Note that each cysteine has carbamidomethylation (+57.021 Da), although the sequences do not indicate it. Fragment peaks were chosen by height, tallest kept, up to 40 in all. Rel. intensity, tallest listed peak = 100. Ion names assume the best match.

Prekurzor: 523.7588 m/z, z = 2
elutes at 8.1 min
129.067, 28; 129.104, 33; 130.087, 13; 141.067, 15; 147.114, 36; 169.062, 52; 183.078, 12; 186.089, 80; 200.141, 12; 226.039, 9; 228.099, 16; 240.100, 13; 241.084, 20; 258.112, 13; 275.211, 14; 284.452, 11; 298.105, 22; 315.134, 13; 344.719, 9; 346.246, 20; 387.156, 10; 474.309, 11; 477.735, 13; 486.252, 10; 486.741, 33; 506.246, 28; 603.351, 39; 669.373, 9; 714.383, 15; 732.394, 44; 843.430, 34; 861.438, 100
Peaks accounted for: 147.114: y1 +K; 275.211: y2 +K; 346.246: y3 +A; 474.309: y4 +Q; 603.351: y5 +E; 732.394: y6 +E; 861.438: y7 +E; 186.089: b2 +GQ; 315.134: b3 +E; 129.104: y1-H2O; 130.087: y1-NH3; 714.383: y6-H2O; 843.430: y7-H2O; 486.252: y8-H2O++; 486.741: y8-NH3++; 169.062: b2-NH3; 298.105: b3-NH3; 200.141: internal AK; 240.100: internal QE-H2O; 258.112: internal QE; 387.156: internal QEE
Leading candidate: GQEEEQAKK
ID confidence: firm
Modifications: none; Formula: C42H71N13O18; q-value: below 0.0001; Source protein: Large ribosomal subunit protein eL24 (LOC113500785, A0A7E5WBC6); Precursor neutral mass: 1045.503 Da; Order taken from the database: G1-Q2

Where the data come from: The biological material was derived from Trichoplusia ni. The sample: strain: High Five cells; material: purified recombinant human UBR4/KCMF1/CALM1 complex with copurified insect proteins; extract: HisTrap affinity and size-exclusion purification. Digestion of the proteins employed trypsin. The peptide ions were fragmented by HCD; the mass spectrometer was Orbitrap Exploris 480.